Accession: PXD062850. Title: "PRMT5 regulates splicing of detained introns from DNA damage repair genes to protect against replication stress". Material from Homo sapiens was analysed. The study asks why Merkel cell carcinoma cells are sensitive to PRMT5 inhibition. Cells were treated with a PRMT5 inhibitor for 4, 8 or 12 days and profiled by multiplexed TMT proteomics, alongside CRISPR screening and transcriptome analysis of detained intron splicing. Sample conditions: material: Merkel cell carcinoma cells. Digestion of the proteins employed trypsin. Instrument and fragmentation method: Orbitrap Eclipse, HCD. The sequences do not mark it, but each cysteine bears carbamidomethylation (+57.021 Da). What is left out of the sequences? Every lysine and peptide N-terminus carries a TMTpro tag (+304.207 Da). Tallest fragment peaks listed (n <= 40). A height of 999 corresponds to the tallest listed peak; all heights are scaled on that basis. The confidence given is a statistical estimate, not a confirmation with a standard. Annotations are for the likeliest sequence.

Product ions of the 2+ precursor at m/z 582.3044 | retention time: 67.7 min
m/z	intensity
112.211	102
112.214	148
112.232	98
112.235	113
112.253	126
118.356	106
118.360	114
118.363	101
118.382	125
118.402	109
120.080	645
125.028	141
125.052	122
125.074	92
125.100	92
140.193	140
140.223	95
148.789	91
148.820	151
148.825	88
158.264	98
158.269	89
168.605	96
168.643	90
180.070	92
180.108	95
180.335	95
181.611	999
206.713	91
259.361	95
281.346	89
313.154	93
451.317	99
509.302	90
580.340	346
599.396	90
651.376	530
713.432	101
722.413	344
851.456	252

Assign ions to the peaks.
120.080 (imm. F), 313.154 (y2), 509.302 (b2), 580.340 (b3), 651.376 (b4), 722.413 (b5), 851.456 (b6)

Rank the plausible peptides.
GFAAAEFF (prob. 95%)

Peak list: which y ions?
y2.

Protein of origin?
Bridge-like lipid transfer protein family member 3A (BLTP3A, Q6BDS2), residues 637 to 644.

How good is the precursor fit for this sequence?
The deviation from the calculated m/z of 582.3065 is -3.5 ppm.

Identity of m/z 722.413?
You are looking at b5 at m/z 722.413, which corresponds to the first 5 residues (GFAAA), charge 1+.